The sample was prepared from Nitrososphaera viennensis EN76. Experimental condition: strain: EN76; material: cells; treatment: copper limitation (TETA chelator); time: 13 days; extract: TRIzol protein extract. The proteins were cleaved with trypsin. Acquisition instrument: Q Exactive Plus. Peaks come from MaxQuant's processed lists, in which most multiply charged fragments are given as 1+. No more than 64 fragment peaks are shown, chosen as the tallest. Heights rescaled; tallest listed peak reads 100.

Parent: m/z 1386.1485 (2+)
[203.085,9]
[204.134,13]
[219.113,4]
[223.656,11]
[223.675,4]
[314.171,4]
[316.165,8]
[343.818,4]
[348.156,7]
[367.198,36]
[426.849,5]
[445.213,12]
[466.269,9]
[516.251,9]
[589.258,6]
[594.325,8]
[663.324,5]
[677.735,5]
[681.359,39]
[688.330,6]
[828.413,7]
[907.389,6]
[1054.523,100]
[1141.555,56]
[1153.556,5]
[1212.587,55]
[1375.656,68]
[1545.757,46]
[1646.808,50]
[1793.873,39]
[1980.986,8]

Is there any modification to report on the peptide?
No, none.

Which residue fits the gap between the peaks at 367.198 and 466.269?
Observed 99.071, residue mass 99.068, matched to valine (V).

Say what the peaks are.
204.134 y2+ | 367.198 y3+ | 466.269 y4+ | 594.325 y5+ | 681.359 y6+ | 1054.523 y9+ | 1141.555 y10+ | 1212.587 y11+ | 1375.656 y12+ | 688.330 y12++ | 1545.757 y14+ | 1646.808 y15+ | 1793.873 y16+ | 203.085 b2+ | 316.165 b3+ | 445.213 b4+ | 516.251 b5+ | 663.324 b6+ | 907.389 b8+ | 219.113 internal-AF | 314.171 internal-IEA | 348.156 internal-EAF

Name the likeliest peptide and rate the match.
- AMIEAFEDAFTGLYASPEFSQVYGK	99%